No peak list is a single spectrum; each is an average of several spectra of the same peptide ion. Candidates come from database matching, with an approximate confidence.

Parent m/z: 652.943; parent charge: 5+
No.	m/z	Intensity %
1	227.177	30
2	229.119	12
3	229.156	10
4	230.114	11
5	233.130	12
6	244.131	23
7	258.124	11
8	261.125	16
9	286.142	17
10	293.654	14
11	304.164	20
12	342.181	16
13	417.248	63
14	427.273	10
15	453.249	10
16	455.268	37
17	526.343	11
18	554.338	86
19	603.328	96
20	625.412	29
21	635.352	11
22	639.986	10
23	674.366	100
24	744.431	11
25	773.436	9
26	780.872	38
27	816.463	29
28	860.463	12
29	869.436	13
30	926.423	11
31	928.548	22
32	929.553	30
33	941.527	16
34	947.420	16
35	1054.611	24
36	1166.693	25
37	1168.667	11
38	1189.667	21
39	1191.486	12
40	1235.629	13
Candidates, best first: {"LLLEKPDMLLLDEPTNHLDAESVAWLER": "high"}
PTMs: none; Theoretical neutral mass: 3259.6799 Da; Bonds covered: 9 of 27; Protein: Energy-dependent translational throttle protein EttA (ettA, P0A9W3); Protein positions: 176-203; Residues whose order the peaks leave open: L3-L10, L11-E13, P14-E21, E27-R28
Annotation:
y5: 674.366
y4: 603.328
y3: 417.248
b2: 227.177
b10: 1166.693
y2: 304.164
y4-NH3++: 293.654
y15++: 869.436
b22-H2O++: 1235.629
y7: 860.463
LD internal: 229.119
AW internal: 258.124
y6: 773.436

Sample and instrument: The sample is from Escherichia coli. How were the ions fragmented? By HCD.